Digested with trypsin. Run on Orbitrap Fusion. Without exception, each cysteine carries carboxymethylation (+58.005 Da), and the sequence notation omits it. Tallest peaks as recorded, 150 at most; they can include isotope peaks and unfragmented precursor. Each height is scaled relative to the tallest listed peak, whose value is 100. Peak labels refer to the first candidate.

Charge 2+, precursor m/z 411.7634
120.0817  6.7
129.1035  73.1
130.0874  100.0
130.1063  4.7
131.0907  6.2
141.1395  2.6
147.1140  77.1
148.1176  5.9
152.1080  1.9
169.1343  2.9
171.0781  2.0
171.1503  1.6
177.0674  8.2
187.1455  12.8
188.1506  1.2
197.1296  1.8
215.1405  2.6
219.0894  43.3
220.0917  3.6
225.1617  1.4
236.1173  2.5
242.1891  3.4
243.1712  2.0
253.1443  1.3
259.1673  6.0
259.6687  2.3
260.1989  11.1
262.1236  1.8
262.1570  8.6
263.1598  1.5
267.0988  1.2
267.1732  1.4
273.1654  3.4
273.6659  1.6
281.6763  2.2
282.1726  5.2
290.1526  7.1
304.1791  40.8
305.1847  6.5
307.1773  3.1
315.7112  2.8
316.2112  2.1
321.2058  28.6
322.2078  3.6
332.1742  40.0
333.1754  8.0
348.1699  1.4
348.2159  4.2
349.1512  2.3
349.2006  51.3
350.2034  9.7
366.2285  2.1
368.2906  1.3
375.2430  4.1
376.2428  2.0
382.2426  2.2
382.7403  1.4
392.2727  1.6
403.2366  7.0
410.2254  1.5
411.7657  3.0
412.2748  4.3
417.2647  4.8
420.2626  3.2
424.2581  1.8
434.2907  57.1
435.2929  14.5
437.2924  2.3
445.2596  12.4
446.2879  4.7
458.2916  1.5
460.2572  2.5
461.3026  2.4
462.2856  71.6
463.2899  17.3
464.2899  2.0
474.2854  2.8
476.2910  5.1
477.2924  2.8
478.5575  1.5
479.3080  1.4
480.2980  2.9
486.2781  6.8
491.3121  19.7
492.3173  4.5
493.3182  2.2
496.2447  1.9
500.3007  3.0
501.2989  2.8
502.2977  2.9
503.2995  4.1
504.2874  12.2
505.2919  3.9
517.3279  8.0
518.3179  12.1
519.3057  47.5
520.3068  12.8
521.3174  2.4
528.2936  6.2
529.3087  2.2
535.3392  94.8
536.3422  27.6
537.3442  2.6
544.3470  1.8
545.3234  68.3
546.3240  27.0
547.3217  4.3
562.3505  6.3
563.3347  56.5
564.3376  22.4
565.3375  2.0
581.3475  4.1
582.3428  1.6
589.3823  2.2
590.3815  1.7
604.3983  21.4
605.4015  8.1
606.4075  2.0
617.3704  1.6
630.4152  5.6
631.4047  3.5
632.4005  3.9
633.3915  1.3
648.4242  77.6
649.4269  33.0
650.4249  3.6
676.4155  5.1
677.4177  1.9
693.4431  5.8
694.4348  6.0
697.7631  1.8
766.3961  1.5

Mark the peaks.
147.1140 [y1 +K]; 260.1989 [y2 +L]; 581.3475 [y5 +HPS]; 694.4348 [y6 +I]; 242.1891 [b2 +KI]; 476.2910 [b4 +HP]; 563.3347 [b5 +S]; 282.1726 [b5 2+]; 676.4155 [b6 +L]; 129.1035 [y1-H2O]; 130.0874 [y1-NH3]; 243.1712 [y2-NH3]; 225.1617 [b2-NH3]; 458.2916 [b4-H2O]; 545.3234 [b5-H2O]; 273.1654 [b5-H2O 2+]; 535.3392 [a5]; 648.4242 [a6]; 411.7657 [parent 2+]; 130.1063 [y1-H2O isotope]; 131.0907 [y1-NH3 isotope]; 148.1176 [y1 isotope]; 273.6659 [b5-H2O 2+ isotope]; 477.2924 [b4 isotope]; 536.3422 [a5 isotope]; 537.3442 [a5 2nd isotope]; 546.3240 [b5-H2O isotope]; 564.3376 [b5 isotope]; 565.3375 [b5 2nd isotope]; 649.4269 [a6 isotope]; 650.4249 [a6 2nd isotope]; 677.4177 [b6 isotope]

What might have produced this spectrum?
KIHPSLK 0.85

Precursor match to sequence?
The calculated value is m/z 411.7634, and the resulting error is -0.1 ppm.

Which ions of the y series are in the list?
y1, y2, y5 and y6.

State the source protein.
Son of sevenless homolog 2 (SOS2, Q07890), residues 109 to 115.

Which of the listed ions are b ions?
b2, b4, b5 and b6.